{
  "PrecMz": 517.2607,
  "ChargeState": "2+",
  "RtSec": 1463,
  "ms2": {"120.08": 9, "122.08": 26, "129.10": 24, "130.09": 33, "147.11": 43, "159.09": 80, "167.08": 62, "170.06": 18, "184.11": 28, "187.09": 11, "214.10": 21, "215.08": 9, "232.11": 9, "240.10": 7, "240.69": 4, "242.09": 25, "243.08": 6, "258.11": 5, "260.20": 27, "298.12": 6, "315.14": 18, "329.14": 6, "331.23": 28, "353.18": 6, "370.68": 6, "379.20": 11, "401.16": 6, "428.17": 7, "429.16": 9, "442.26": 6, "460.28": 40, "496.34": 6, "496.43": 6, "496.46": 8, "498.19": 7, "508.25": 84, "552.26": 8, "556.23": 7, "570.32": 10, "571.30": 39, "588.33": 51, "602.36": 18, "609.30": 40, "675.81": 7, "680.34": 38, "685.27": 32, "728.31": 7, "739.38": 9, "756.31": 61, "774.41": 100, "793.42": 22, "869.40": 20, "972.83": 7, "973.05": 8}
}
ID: QMWQEALK
Estimated probability: 0.99
Mods: none
Calculated monoisotopic mass: 1032.5063 Da
Precursor error: +0.6 ppm
Matched intensity: 66%
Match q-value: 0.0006
Protein's organism: Spironucleus salmonicida
Measured neutral mass: 1032.507 Da
Order not fixed by the main ion series: Q1-M2
Identified fragments:
129.10: y1-H2O
130.09: y1-NH3
147.11: y1
159.09: imm(W)
232.11: a2
240.10: internal-QE-H2O
242.09: b2-H2O
243.08: b2-NH3
258.11: internal-QE
260.20: y2
315.14: internal-WQ
329.14: internal-QEA
331.23: y3
379.20: y6-NH3²⁺
428.17: b3-H2O
429.16: b3-NH3
442.26: y4-H2O
460.28: y4
508.25: precursor-H2O²⁺
556.23: b4-H2O
570.32: y5-H2O
571.30: y5-NH3
588.33: y5
685.27: b5-H2O
756.31: b6-H2O
774.41: y6
869.40: b7-H2O

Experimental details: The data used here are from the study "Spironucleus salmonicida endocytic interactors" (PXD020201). Sample from Spironucleus salmonicida. The sample: extract: native anti-HA co-immunoprecipitation eluate. The digestion used trypsin. Acquisition instrument: Orbitrap Fusion Lumos.